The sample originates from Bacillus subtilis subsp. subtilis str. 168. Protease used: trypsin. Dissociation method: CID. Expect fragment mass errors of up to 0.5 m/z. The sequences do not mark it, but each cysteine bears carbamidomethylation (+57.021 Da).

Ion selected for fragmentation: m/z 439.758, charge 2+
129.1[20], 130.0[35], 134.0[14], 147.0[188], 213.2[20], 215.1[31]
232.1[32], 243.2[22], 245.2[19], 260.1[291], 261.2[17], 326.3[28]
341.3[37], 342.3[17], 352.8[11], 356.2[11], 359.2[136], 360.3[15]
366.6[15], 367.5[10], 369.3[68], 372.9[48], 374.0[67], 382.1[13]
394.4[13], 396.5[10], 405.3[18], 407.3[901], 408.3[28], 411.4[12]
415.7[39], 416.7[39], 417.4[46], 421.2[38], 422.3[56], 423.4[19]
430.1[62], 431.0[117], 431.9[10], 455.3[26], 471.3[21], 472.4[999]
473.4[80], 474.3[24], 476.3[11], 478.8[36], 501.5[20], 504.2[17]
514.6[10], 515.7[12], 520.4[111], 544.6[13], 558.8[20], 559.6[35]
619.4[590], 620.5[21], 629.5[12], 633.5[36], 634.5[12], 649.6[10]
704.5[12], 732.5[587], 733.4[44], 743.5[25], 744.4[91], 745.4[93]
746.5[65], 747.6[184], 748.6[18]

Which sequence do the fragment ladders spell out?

The uncharged mass of the precursor at m/z 439.758 (2+) is 877.501 Da.

y series, read from the C-terminus, starting from water plus a proton (19.018):
y1 147.0: +128.0 = K/Q
y3 407.3: +260.3 = a gap that fits E + M, or F + L/I, or L/I + M(+15.99), or P + Y (order open)
y4 520.4: +113.1 = L/I
y5 619.4: +99.0 = V
y6 747.6: +128.2 = K/Q
Gap from the last y ion to MH+: 130.9 = M

b series, read from the N-terminus, beginning at a proton (1.007):
b(n) 359.2: +358.2 = a stretch of undetermined residues
b(n) 472.4: +113.2 = L/I
b(n) 732.5: +260.1 = a gap that fits E + M, or F + L/I, or L/I + M(+15.99), or P + Y (order open)
How far from the last b ion to MH+ minus water? 128.0 = K/Q

That gives M(K/Q)VL{260.1}(K/Q); these steps do not settle the rest. Read L as L or I.

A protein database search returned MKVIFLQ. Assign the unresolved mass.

FL accounts for the 260.1 gap (calc. 260.152).
Its calculated mass is 877.510 Da, and the precursor gives 877.501.

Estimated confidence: 0.99
Marked peaks: y1-NH3 = 130.0, y1 = 147.0, y2 or b2 = 260.1, b3-H2O = 341.3, b3 = 359.2, b3 M+1 = 360.3, y3 = 407.3, y3 M+1 = 408.3, prec-H2O(2+) = 431.0, b4-NH3 = 455.3, b4 = 472.4, b4 M+1 = 473.4, y4 = 520.4, y5 = 619.4, y5 M+1 = 620.5, b6 = 732.5, b6 M+1 = 733.4, y6 = 747.6, y6 M+1 = 748.6